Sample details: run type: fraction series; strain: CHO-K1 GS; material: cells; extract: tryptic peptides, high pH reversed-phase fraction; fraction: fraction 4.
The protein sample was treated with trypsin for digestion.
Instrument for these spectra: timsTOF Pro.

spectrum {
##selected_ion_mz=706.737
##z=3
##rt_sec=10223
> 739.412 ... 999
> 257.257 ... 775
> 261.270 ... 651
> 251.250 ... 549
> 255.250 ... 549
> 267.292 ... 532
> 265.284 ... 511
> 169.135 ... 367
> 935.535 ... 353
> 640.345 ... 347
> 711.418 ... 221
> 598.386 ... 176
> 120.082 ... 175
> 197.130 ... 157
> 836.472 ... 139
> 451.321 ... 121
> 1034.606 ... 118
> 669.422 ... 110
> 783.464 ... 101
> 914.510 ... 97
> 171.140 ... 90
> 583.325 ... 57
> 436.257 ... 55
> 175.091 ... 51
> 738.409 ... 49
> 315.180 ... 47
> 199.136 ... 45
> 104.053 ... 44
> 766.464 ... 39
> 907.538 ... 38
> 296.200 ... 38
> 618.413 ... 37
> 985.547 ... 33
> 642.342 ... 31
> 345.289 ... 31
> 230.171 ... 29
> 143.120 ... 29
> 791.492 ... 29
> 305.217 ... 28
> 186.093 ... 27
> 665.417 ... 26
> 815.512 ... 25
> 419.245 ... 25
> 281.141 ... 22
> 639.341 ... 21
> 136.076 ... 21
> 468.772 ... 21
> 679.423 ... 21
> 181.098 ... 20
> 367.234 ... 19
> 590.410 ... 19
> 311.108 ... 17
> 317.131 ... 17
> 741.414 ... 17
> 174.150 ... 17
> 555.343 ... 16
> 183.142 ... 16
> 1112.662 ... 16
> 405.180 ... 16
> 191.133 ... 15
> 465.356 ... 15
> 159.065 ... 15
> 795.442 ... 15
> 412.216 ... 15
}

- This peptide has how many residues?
  14 residues in total.

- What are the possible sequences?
  [TMTpro]-MFGVPVVVAMNAFK[TMTpro], 0.99

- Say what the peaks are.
  739.412: b4
935.535: b6
640.345: b3
711.418: a4
598.386: y2
120.082: imm F
836.472: b5
451.321: y1
1034.606: b7
669.422: y3
783.464: y4
914.510: y5
583.325: b2
436.257: b1
104.053: imm M
907.538: a6
985.547: y6
305.217: intact tag
317.131: internal AMN

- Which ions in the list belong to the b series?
  b1, b2, b3, b4, b5, b6 and b7.

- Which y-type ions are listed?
  y1, y2, y3, y4, y5 and y6.

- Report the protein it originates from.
  C-1-tetrahydrofolate synthase, cytoplasmic (H671_5g14786, A0A061HZ51), residues 759 to 772 (shared; other genes: 2).

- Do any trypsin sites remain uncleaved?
  No, none.